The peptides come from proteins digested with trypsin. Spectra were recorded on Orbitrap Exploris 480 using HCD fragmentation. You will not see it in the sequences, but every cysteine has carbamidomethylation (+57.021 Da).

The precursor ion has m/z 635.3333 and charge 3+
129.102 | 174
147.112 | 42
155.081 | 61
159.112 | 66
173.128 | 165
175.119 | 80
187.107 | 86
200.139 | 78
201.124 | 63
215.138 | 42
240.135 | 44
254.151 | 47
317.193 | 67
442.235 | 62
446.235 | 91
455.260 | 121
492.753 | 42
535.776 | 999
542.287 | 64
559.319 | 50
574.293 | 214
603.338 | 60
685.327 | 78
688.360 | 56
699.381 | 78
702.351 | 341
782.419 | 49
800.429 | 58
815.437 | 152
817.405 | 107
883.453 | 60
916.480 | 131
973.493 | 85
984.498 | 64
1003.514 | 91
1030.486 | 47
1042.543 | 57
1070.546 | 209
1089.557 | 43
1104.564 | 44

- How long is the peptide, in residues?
  Peptide length = 18 residues.

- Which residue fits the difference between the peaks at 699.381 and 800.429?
  Gap: 101.048 | Match: threonine (T) | Residue mass: 101.048

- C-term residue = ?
  R, arginine.

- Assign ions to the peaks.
  175.12 is y1, 240.14 is internal PAA, 317.19 is y3, 442.24 is b9-H2O 2+, 446.24 is y4, 455.26 is b5, 574.29 is y5, 685.33 is y6-NH3, 699.38 is b7, 702.35 is y6, 782.42 is b8-H2O, 800.43 is b8, 815.44 is y7, 916.48 is y8, 1003.51 is y9, 1089.56 is b11, 1104.56 is y10

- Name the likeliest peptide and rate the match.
  KSPAAPFTTSTLQQEAAR 0.99
Apparently also in the isolation window: TVPGVEEGVVER [z=2] - 201.12 is b2, 559.32 is y5, 688.36 is y6, 817.41 is y7, 973.49 is y9, 1070.55 is y10